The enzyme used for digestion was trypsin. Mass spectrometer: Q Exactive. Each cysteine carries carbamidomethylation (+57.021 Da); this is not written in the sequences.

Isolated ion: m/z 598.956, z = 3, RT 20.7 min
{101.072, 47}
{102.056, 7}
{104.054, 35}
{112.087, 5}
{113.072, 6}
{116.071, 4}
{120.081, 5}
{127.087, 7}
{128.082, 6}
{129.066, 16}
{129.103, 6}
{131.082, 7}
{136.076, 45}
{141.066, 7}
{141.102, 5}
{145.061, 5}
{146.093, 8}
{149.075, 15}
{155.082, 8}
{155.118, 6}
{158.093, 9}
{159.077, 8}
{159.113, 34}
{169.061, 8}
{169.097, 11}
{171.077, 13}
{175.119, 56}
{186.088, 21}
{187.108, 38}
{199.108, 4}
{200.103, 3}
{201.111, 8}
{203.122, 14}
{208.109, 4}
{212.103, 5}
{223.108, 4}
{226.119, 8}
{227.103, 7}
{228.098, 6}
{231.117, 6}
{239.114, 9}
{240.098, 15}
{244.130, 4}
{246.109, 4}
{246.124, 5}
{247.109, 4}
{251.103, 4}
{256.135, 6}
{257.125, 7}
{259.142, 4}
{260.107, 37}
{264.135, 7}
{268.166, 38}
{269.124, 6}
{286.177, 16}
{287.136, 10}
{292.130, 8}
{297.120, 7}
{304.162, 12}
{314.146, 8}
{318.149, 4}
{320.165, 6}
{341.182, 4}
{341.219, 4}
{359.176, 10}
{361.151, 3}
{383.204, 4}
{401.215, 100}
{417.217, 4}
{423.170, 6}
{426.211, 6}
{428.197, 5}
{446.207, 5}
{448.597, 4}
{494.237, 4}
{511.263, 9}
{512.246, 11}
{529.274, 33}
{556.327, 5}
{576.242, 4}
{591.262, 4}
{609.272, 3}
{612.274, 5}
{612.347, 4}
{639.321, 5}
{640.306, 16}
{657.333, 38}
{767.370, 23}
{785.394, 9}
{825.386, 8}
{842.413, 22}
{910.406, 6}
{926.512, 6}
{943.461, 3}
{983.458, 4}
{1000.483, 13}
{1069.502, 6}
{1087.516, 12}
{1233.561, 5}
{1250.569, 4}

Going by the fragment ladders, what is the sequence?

Precursor m/z 598.956, charge 3+, neutral mass 1793.846 Da.

The y series goes from the C-terminus, and its starting value is water plus a proton (19.018):
y1 175.119: +156.101 = R
y2 304.162: +129.043 = E
y3 401.215: +97.053 = P
y4 529.274: +128.059 = Q
y5 657.333: +128.059 = Q
y6 785.394: +128.061 = Q
y7 842.413: +57.019 = G
y8 943.461: +101.048 = T
y9 1000.483: +57.022 = G
y10 1087.516: +87.033 = S
y11 1250.569: +163.053 = Y
Interval from the last y ion to the full peptide (MH+): 544.28 = a stretch that the mass alone does not identify

b series, reading in from the N-terminus, initial value a proton (1.007):
b2 187.108: +186.101 = perhaps S + V (order unknown)
b3 286.177: +99.069 = V
b4 417.217: +131.040 = M

b 417.217 plus y 1250.569 differs from the neutral mass plus two protons by 128.07 = Q

From these steps alone: [gap 186.101]VMQYSGTGQQQPER.

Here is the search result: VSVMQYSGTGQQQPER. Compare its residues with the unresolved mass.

VS weighs 186.100, for the gap of 186.101.
Its calculated mass is 1793.837 Da, and the precursor gives 1793.846.

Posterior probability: 99%
Fragment ions: 401.22 = y3, 175.12 = y1, 101.07 = imm(Q), 136.08 = imm(Y), 268.17 = b3-H2O, 187.11 = b2, 657.33 = y5, 260.11 = internal MQ, 104.05 = imm(M), 159.11 = a2, 529.27 = y4, 842.41 = y7, 186.09 = internal GQ, 640.31 = y5-NH3, 286.18 = b3, 203.12 = internal VM-CO, 1000.48 = y9, 304.16 = y2, 1087.52 = y10, 512.25 = y4-NH3, 169.10 = b2-H2O, 287.14 = y2-NH3, 359.18 = internal VMQ, 511.26 = y4-H2O, 785.39 = y6, 158.09 = y1-NH3, 159.08 = internal GT, 226.12 = internal QP, 825.39 = y7-NH3, 314.15 = internal GQQ, 201.11 = y3^2, 292.13 = internal QY, 257.13 = internal QQ, 131.08 = internal GT-CO, 141.07 = internal GT-H2O, 227.10 = internal PE, 102.06 = imm(E), 264.14 = internal QY-CO, 231.12 = internal VM, 256.14 = y4-H2O^2, 423.17 = internal MQY, 320.17 = y5-H2O^2, 228.10 = internal SGT-H2O, 1069.50 = y10-H2O, 112.09 = imm(R-NH3), 1233.56 = y11-NH3, 446.21 = internal SVMQ, 639.32 = y5-H2O, 145.06 = internal SG, 318.15 = internal SVM, 223.11 = internal YS-CO, 983.46 = y9-NH3, 383.20 = y3-H2O, 199.11 = internal PE-CO, 251.10 = internal YS, 417.22 = b4, 1250.57 = y11, 246.11 = internal SGT, 943.46 = y8